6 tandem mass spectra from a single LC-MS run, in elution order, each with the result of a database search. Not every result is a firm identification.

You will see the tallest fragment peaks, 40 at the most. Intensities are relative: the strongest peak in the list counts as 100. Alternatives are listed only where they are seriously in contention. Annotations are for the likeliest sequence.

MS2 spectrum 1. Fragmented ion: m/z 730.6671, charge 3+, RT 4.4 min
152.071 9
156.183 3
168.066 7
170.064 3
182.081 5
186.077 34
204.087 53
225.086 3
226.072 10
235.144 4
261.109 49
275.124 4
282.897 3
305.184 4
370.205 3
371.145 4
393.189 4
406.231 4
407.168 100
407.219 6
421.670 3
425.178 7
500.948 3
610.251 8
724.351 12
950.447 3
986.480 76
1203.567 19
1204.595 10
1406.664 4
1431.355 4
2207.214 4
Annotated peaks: none
Interpretation: no reliable match

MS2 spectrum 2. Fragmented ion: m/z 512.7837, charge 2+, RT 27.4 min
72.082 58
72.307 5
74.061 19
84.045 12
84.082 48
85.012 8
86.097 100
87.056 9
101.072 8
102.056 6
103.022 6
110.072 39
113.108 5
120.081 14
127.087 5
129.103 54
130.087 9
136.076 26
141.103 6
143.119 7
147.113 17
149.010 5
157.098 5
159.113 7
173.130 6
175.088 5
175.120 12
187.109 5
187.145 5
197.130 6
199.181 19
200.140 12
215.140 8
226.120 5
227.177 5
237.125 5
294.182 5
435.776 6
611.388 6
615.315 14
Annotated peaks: none
Interpretation: no peptide assigned

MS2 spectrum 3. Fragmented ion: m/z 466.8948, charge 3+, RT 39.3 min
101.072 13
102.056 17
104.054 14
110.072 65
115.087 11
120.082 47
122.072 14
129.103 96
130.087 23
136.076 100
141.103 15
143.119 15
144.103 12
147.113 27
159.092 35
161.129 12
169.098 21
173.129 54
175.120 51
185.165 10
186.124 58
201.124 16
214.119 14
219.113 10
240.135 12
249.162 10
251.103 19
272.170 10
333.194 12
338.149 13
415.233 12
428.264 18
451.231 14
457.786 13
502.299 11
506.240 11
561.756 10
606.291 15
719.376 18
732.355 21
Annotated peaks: none
Interpretation: unknown

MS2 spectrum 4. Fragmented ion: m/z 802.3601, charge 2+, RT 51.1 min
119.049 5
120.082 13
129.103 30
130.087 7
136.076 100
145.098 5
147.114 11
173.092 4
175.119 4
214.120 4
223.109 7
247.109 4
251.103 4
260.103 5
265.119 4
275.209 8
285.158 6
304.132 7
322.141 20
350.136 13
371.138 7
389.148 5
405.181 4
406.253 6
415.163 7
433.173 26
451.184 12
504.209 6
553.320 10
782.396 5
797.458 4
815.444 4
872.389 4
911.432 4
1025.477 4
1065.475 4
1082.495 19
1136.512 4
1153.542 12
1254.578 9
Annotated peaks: none
Interpretation: none found

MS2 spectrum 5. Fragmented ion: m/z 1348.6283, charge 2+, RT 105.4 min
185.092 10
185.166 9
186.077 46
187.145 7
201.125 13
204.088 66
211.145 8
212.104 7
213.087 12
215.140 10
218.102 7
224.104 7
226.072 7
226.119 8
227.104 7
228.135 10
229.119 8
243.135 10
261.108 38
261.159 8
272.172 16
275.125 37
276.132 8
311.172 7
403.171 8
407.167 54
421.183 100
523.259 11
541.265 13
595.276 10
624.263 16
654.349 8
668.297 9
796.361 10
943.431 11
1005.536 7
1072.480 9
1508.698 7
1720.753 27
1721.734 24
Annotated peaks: none
Interpretation: no confident match

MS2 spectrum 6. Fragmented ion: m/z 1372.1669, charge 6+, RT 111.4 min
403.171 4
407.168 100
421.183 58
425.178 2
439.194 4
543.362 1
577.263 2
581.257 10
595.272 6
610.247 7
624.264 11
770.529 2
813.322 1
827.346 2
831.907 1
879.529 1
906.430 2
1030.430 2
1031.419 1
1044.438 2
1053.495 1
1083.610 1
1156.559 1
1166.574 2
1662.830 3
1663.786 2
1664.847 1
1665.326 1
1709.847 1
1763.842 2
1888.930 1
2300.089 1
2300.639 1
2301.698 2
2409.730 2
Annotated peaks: none
Interpretation: no confident match

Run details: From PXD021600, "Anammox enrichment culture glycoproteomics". Species in the dataset: Candidatus Kuenenia stuttgartensis and Candidatus Brocadia sapporoensis. Peptides were generated by digestion with trypsin. The instrument was Q Exactive, and the fragmentation method was HCD.